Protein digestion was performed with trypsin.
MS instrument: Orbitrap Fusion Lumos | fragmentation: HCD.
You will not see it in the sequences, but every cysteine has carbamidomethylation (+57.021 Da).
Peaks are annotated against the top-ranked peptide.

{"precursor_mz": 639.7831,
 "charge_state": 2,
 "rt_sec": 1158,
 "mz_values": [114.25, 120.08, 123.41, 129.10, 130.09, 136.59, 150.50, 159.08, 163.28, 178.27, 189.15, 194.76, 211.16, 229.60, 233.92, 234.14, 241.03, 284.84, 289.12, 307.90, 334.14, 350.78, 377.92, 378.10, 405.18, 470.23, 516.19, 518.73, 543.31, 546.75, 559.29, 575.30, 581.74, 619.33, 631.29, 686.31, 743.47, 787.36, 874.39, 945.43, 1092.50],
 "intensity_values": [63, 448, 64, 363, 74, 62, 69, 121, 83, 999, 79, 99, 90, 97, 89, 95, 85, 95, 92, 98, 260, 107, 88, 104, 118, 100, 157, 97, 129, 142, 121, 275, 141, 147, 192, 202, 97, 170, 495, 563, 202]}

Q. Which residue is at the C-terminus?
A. Lysine, symbol K.

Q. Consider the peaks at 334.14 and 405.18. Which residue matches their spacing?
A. A gap of 71.04 fits alanine (A), residue mass 71.04.

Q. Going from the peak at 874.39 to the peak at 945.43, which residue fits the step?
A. With a residue mass of 71.04, alanine (A) matches the gap of 71.04.

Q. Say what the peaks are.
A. 470.23 [y4] | 686.31 [y6] | 787.36 [y7] | 874.39 [y8] | 945.43 [y9] | 1092.50 [y10] | 546.75 [y10(2+)] | 334.14 [b3] | 405.18 [b4] | 129.10 [y1-H2O] | 130.09 [y1-NH3] | 159.08 [a2] | 120.08 [immonium F]

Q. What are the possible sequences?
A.
- DAFASTSEGHEK - 99%

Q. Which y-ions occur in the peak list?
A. y4, y6, y7, y8, y9 and y10.

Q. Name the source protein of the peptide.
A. Family with sequence similarity 169 member A (FAM169A, A0A096MRY1, Papio anubis), residues 310 to 321.